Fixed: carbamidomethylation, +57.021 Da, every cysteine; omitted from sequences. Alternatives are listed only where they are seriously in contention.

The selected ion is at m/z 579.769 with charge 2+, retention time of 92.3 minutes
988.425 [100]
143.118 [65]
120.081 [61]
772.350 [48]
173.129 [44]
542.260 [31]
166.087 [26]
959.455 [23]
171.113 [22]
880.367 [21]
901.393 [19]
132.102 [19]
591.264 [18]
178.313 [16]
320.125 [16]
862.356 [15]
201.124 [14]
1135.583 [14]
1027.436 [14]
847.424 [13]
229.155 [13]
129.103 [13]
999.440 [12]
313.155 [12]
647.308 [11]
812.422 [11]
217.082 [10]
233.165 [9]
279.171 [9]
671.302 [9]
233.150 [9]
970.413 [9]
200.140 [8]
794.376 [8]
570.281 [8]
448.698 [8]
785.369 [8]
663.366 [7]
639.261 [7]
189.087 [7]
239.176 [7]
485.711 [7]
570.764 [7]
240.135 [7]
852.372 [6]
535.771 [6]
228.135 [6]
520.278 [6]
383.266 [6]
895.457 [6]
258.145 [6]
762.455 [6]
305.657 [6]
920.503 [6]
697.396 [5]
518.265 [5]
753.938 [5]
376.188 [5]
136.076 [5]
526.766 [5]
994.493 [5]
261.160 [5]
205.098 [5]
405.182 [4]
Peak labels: 132.102 is y1 +L; 279.171 is y2 +F; 520.278 is y5 +PGS; 671.302 is y6 +E[Cation:Na]; 772.350 is y7 +T; 901.393 is y8 +E; 988.425 is y9 +S; 171.113 is b2 +GL; 258.145 is b3 +S; 639.261 is b6 +ETE[Cation:Na]; 880.367 is b9 +PGS; 1027.436 is b10 +F; 261.160 is y2-18; 970.413 is y9-18; 240.135 is b3-18; 862.356 is b9-18; 143.118 is a2; 852.372 is a9; 999.440 is a10; 570.764 is prec-18(2+); 173.129 is int(LS-28); 189.087 is int(SE-28); 201.124 is int(LS); 217.082 is int(SE); 120.081 is immonium F
Best hit: GLSETEPGSFL with a sodium ion in place of a proton (+21.982 Da); the site is not settled
Est. probability: 90%

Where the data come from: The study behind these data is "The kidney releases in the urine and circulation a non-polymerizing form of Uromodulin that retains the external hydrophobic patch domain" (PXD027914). The material is from Homo sapiens. Sample conditions: method: Orbitrap Fusion Lumos, chymotrypsin digest, EThcD. Protease used: chymotrypsin. Fragmentation by HCD.